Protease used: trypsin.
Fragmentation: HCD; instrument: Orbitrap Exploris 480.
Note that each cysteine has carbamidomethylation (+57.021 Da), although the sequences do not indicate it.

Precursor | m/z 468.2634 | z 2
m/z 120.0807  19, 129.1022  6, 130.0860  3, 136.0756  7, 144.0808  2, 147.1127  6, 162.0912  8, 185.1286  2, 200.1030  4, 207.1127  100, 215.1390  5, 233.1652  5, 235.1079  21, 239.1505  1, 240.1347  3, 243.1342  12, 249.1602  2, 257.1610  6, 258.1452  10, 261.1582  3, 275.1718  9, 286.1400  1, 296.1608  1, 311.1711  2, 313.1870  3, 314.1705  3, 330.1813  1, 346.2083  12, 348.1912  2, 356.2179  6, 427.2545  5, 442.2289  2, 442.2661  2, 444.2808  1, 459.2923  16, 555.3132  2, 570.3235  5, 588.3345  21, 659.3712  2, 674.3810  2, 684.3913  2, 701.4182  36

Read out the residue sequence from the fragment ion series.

The uncharged mass of the precursor at m/z 468.2634 (2+) is 934.512 Da.

y ions in order from the C-terminus, measured from water plus a proton (19.018):
y1 147.1127: +128.0949 = K
y2 275.1718: +128.0591 = Q
y3 346.2083: +71.0365 = A
y4 459.2923: +113.0840 = L/I
y5 588.3345: +129.0422 = E
y6 701.4182: +113.0837 = L/I
The last y ion falls 234.10 short of MH+, which corresponds to a gap that may be A + Y, or F + S, or H + P (this step gives no order)

b-ion ladder, read starting at the N-terminus, from a single proton (1.007):
b2 235.1079: +234.1006 = a gap that may be A + Y, or F + S, or H + P (this step gives no order)
b3 348.1912: +113.0833 = L/I

Combined: [gap 234.1006]LELAQK. These steps give only the mass of each gap. Leu and Ile weigh the same, so both are written L.

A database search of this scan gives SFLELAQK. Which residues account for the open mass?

- SF: calculated 234.100, observed 234.1006
The whole peptide comes to 934.512 Da, against 934.512 measured.

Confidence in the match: confident
Matched peaks: 147.1127: y1, 275.1718: y2, 346.2083: y3, 459.2923: y4, 588.3345: y5, 701.4182: y6, 235.1079: b2, 348.1912: b3, 129.1022: y1-H2O, 130.0860: y1-NH3, 257.1610: y2-H2O, 258.1452: y2-NH3, 442.2661: y4-NH3, 570.3235: y5-H2O, 684.3913: y6-NH3, 330.1813: b3-H2O, 207.1127: a2, 185.1286: int LA, 200.1030: int AQ, 215.1390: int LE-CO, 233.1652: int FL-CO, 243.1342: int LE, 261.1582: int FL, 296.1608: int ELA-H2O, 313.1870: int LAQ, 314.1705: int ELA, 356.2179: int LEL, 427.2545: int LELA, 442.2289: int ELAQ, 120.0807: imm F